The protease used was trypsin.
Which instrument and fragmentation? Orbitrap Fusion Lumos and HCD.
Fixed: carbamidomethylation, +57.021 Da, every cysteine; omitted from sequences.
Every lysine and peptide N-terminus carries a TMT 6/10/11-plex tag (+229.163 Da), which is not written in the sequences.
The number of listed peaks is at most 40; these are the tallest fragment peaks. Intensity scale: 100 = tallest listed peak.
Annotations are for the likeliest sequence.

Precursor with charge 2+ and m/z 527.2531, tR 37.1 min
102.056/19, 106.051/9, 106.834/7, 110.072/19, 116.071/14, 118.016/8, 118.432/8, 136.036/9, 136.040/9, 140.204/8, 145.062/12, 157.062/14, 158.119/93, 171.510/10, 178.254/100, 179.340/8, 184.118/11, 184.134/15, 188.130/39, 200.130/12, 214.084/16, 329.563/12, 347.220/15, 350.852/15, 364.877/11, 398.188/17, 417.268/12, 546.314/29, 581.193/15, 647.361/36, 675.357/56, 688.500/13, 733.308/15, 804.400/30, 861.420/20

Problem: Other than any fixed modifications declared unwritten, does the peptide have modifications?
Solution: None.

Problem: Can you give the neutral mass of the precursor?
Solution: The expression (m/z − 1.00728) × 2 evaluates to 1052.492 Da.

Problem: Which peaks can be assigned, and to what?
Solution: 102.056: immonium E, 106.051: y1, 546.314: b3, 647.361: a4, 675.357: b4, 804.400: b5, 861.420: b6

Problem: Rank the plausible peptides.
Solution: TTNEEGSS [0.98]